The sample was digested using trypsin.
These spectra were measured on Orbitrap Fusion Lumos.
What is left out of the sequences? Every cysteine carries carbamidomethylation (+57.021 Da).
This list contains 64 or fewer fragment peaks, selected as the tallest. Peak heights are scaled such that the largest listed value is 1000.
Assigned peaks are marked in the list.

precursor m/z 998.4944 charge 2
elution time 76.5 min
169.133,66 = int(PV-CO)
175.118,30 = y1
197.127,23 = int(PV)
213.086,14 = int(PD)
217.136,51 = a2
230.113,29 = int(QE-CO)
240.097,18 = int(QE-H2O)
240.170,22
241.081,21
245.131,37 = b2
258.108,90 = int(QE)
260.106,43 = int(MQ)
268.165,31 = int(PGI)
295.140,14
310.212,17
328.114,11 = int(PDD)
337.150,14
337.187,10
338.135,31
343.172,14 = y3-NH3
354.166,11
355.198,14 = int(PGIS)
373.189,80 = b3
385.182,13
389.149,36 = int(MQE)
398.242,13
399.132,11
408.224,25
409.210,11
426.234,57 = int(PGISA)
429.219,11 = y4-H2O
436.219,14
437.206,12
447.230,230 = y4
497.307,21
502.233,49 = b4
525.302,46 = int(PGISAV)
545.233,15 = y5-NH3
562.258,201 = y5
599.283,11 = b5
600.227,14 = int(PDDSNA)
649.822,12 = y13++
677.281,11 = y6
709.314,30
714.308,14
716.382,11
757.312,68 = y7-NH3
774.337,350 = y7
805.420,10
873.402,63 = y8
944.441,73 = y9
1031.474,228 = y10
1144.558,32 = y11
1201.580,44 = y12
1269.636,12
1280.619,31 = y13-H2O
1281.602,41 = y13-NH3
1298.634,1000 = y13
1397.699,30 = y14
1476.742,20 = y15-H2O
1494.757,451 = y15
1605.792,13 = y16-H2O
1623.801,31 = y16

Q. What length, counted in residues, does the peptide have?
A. Residue count: 19.

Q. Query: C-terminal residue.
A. R, arginine.

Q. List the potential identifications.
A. LMQEPVPGISAVPDDSNAR
How sure: 0.99